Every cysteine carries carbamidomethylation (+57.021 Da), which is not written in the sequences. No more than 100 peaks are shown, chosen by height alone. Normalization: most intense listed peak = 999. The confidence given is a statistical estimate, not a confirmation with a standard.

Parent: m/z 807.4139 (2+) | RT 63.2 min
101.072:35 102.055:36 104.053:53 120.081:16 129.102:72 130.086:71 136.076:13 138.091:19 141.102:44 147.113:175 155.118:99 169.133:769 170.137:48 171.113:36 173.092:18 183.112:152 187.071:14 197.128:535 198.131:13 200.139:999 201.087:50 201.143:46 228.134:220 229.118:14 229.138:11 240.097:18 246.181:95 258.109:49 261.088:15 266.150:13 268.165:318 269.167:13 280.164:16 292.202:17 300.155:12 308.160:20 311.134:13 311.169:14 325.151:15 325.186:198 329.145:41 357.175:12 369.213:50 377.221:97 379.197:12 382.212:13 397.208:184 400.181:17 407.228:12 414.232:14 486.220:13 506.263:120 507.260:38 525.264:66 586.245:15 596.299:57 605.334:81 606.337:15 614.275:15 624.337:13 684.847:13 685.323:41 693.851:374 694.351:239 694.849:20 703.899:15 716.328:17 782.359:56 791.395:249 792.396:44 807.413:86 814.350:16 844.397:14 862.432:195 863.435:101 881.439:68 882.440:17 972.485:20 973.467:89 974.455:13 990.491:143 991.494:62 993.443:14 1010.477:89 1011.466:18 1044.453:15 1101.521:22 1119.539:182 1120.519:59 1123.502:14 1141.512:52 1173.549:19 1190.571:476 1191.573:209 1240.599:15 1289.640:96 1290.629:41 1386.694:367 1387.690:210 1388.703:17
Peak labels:
| m/z | ion |
|---|---|
| 147.113 | y1+ +K |
| 246.181 | y2+ +V |
| 377.221 | y3+ +M |
| 506.263 | y4+ +E |
| 605.334 | y5+ +V |
| 791.395 | y7+ +GQ[Deamidated] |
| 862.432 | y8+ +A |
| 990.491 | y9+ +Q |
| 1119.539 | y10+ +E |
| 1190.571 | y11+ +A |
| 1289.640 | y12+ +V |
| 1386.694 | y13+ +P |
| 693.851 | y13++ |
| 228.134 | b2+ +NL |
| 325.186 | b3+ +P |
| 624.337 | b6+ +VAE |
| 129.102 | y1-H2O+ |
| 130.086 | y1-NH3+ |
| 972.485 | y9-H2O+ |
| 973.467 | y9-NH3+ |
| 1101.521 | y10-H2O+ |
| 1173.549 | y11-NH3+ |
| 684.847 | y13-H2O++ |
| 308.160 | b3-NH3+ |
| 407.228 | b4-NH3+ |
| 200.139 | a2+ |
| 807.413 | prec++ |
| 169.133 | PV-CO internal |
| 171.113 | VA internal |
| 173.092 | AE-CO internal |
| 187.071 | GQ[Deamidated] internal |
| 197.128 | PV internal |
| 201.087 | AE internal |
| 229.118 | Q[Deamidated]V internal |
| 240.097 | EQ-H2O internal |
| 258.109 | EQ internal |
| 261.088 | EM internal |
| 268.165 | PVA internal |
| 300.155 | VAE internal |
| 311.134 | AEQ-H2O internal |
| 329.145 | AEQ internal |
| 357.175 | AGQ[Deamidated]V internal |
| 397.208 | PVAE internal |
| 400.181 | AEQA internal |
| 525.264 | PVAEQ internal |
| 596.299 | PVAEQA internal |
| 101.072 | imm Q |
| 102.055 | imm E |
| 104.053 | imm M |
| 170.137 | PV-CO internal 13C |
| 198.131 | PV internal 13C |
| 201.143 | a2+ 13C |
| 229.138 | b2+ 13C |
| 269.167 | PVA internal 13C |
| 606.337 | y5+ 13C |
| 694.351 | y13++ 13C |
| 694.849 | y13++ 13C2 |
| 792.396 | y7+ 13C |
| 863.435 | y8+ 13C |
| 991.494 | y9+ 13C |
| 1191.573 | y11+ 13C |
| 1387.690 | y13+ 13C |
| 1388.703 | y13+ 13C2 |
Assignment: NLPVAEQAGQ[Deamidated]VEMVK
Reliability: fairly confident
Modified residues: deamidation on Q10
Theoretical neutral mass: 1612.8131 Da
Matched intensity: 87%
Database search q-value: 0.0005
Precursor neutral mass: 1612.813 Da
Order not shown by the fragments: N1-L2, G9-Q10

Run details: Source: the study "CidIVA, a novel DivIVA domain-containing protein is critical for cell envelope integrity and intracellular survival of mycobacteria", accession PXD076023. Conditions of this sample: organism: Mycobacterium smegmatis; material: cell lysate immunoprecipitate; treatment: anti-FLAG pull-down; time: 12 h growth. Peptides were generated by digestion with trypsin. Instrument: orbitrap, HCD.